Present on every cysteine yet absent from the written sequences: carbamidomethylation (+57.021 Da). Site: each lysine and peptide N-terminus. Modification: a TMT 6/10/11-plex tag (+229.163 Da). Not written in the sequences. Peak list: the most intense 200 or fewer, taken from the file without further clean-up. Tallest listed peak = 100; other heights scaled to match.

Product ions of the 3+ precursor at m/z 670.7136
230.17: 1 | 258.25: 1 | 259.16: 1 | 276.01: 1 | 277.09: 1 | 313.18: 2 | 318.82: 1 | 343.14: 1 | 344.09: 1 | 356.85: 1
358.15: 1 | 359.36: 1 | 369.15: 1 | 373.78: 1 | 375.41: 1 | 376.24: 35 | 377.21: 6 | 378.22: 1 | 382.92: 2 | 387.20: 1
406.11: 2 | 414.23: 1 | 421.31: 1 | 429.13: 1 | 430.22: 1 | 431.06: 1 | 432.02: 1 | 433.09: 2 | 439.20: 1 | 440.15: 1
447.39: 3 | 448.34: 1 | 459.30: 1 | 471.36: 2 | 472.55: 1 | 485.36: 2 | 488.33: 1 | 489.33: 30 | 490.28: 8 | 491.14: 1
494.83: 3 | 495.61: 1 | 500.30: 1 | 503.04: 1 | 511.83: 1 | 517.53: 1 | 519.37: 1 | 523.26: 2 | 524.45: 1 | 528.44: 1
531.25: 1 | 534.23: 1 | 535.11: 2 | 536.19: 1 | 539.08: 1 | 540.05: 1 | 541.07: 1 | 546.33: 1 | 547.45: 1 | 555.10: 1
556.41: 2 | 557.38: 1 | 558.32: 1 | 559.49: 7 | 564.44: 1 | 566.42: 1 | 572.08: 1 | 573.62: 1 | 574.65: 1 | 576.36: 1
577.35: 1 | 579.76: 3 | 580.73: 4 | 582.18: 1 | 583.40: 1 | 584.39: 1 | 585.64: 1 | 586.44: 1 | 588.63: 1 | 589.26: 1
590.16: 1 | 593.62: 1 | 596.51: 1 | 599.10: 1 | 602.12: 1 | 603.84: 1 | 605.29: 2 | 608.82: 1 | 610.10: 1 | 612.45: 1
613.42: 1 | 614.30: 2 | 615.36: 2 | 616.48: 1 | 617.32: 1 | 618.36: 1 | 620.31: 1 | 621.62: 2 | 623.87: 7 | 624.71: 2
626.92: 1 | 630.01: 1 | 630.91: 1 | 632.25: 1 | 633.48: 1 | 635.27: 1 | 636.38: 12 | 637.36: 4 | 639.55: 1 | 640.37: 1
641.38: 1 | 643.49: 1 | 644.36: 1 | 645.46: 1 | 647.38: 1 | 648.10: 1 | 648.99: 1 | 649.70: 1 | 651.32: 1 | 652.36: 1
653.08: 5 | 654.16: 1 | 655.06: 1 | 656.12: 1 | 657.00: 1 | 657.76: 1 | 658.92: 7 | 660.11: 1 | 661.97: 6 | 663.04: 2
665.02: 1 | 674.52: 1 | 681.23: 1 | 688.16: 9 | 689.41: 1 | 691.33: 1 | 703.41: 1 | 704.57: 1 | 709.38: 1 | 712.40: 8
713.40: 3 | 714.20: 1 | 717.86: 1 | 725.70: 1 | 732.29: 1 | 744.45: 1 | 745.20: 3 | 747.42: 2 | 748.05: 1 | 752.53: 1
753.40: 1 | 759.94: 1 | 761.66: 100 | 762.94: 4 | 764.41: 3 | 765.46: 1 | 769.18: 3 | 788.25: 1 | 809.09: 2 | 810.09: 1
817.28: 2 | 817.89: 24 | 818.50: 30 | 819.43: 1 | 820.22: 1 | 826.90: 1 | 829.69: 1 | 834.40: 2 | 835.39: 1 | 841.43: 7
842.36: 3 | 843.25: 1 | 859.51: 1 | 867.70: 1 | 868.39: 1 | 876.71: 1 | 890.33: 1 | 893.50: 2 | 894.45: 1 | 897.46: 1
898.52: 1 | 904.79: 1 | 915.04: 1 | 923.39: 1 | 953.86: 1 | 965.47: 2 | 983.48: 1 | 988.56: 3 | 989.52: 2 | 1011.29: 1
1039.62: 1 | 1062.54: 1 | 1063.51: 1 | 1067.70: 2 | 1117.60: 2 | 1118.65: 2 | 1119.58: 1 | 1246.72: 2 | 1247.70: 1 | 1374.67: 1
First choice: LAAAGVEFEEQFLK (confidence 99%)
PTMs: only the fixed ones
Formula: C88[13C]8H150N18[15N]2O26
Calculated mass: 2009.1239 Da
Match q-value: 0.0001
Taxon: Rattus norvegicus
Observed mass: 2009.119 Da
Order taken from the database: L1-A4, G5-V6
Interpreted peaks: 376.24: y1 | 377.21: y1 isotope | 447.39: y5++ | 489.33: y2 | 490.28: y2 isotope | 494.83: b8++ | 556.41: b4 | 557.38: b4 isotope | 559.49: b9++ | 623.87: b10++ | 636.38: y3 | 637.36: y3 isotope | 688.16: b11++ | 712.40: b6 | 713.40: b6 isotope | 747.42: y4-NH3 | 761.66: b12++ | 764.41: y4 | 765.46: y4 isotope | 817.89: b13++ | 841.43: b7 | 842.36: b7 isotope | 988.56: b8 | 989.52: b8 isotope | 1117.60: b9 | 1118.65: b9 isotope

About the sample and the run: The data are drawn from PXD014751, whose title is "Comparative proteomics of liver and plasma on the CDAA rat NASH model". Sample species: Rattus norvegicus. Sample conditions: strain: Han Wistar (RjHan:WI); time: 12 weeks on diet; diet: CDAA and CSAA animals mixed in one TMT plex. Cleavage enzyme: trypsin. Peptides were fragmented with CID and the spectra were recorded on Orbitrap Fusion Lumos. Fragments were measured at unit resolution, so match them within 0.5 m/z.